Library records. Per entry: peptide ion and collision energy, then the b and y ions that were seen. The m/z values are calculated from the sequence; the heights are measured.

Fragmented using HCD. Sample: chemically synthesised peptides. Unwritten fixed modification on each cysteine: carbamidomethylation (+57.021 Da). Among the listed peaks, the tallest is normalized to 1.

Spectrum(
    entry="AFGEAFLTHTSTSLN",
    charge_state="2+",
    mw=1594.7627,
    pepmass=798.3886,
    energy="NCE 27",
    mzs=np.array([133.061, 219.113, 246.145, 276.134, 333.177, 405.177, 434.225, 476.214, 521.257, 538.264, 581.780, 622.304, 623.282, 675.820, 689.336, 732.362, 736.366, 759.363, 837.414, 860.411, 973.495, 974.473, 1075.521, 1120.563, 1162.553, 1191.600, 1263.600, 1320.643, 1350.632, 1377.664, 1463.717]),
    intensities=np.array([0.94, 1.00, 0.62, 0.57, 0.18, 0.73, 0.12, 0.40, 0.07, 0.05, 0.11, 0.16, 0.56, 0.14, 0.06, 0.15, 0.19, 0.28, 0.07, 0.63, 0.64, 0.30, 0.20, 0.76, 0.23, 0.66, 0.29, 0.09, 0.45, 0.52, 0.16]),
    label=["y1", "b2", "y2", "b3", "y3", "b4", "y4", "b5", "y5", "b10 2+", "b11 2+", "y6", "b6", "b13 2+", "y13 2+", "b14 2+", "b7", "y7", "b8", "y8", "y9", "b9", "b10", "y10", "b11", "y11", "b12", "y12", "b13", "y13", "b14"]
)

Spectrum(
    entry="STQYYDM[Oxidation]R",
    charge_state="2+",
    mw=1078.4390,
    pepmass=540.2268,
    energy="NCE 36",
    mzs=np.array([175.119, 189.087, 300.626, 317.146, 322.154, 437.181, 480.209, 600.245, 763.308, 891.367]),
    intensities=np.array([0.21, 0.30, 0.14, 0.09, 1.00, 0.77, 0.04, 0.69, 0.73, 0.19]),
    label=["y1", "b2", "y4 2+", "b3", "y2", "y3", "b4", "y4", "y5", "y6"]
)

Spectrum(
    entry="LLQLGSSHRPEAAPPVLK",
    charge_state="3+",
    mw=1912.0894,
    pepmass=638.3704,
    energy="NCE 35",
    mzs=np.array([147.113, 227.175, 260.197, 355.234, 456.318, 539.324, 553.371, 645.352, 651.370, 680.870, 694.886, 723.397, 729.397, 779.939, 827.457, 843.968, 900.510]),
    intensities=np.array([0.74, 0.55, 0.47, 0.41, 0.10, 0.05, 0.41, 0.05, 0.19, 0.17, 0.15, 1.00, 0.10, 0.78, 0.09, 0.55, 0.13]),
    label=["y1", "b2", "y2", "b3", "y4", "y10 2+", "y5", "b12 2+", "y12 2+", "b13 2+", "y13 2+", "y14 2+", "b14 2+", "y15 2+", "b16 2+", "y16 2+", "y17 2+"]
)

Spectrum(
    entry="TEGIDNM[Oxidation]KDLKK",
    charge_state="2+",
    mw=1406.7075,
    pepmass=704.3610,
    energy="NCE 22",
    mzs=np.array([147.113, 231.098, 275.208, 288.119, 388.292, 401.203, 503.319, 516.230, 589.316, 631.308, 892.492, 1007.519, 1020.430, 1133.514, 1261.609]),
    intensities=np.array([0.22, 0.10, 0.11, 0.10, 0.38, 0.10, 0.13, 0.25, 1.00, 0.52, 0.34, 0.27, 0.35, 0.25, 0.14]),
    label=["y1", "b2", "y2", "b3", "y3", "b4", "y4", "b5", "y10 2+", "b11 2+", "y7", "y8", "b9", "b10", "b11"]
)

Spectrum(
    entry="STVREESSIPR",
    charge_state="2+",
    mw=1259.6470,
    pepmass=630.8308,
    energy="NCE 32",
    mzs=np.array([175.119, 189.087, 272.172, 385.256, 444.257, 472.288, 487.257, 536.791, 559.320, 573.299, 688.362, 702.342, 789.374, 817.405, 876.406, 989.490, 1086.543]),
    intensities=np.array([0.51, 0.26, 0.58, 0.11, 0.12, 0.14, 0.08, 0.12, 0.58, 0.13, 0.41, 0.38, 0.11, 0.74, 0.59, 1.00, 0.14]),
    label=["y1", "b2", "y2", "y3", "b4", "y4", "y8 2+", "y9 2+", "y5", "b5", "y6", "b6", "b7", "y7", "b8", "b9", "b10"]
)

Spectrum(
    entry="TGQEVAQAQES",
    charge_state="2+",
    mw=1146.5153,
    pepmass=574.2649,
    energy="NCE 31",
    mzs=np.array([106.050, 159.076, 235.092, 287.135, 363.151, 416.178, 434.188, 515.246, 562.247, 586.283, 633.284, 714.342, 785.379, 861.395, 913.437]),
    intensities=np.array([0.36, 0.26, 0.60, 0.54, 0.32, 1.00, 0.33, 0.87, 0.15, 0.42, 0.14, 0.54, 0.40, 0.06, 0.11]),
    label=["y1", "b2", "y2", "b3", "y3", "b4", "y4", "b5", "y5", "b6", "y6", "b7", "b8", "y8", "b9"]
)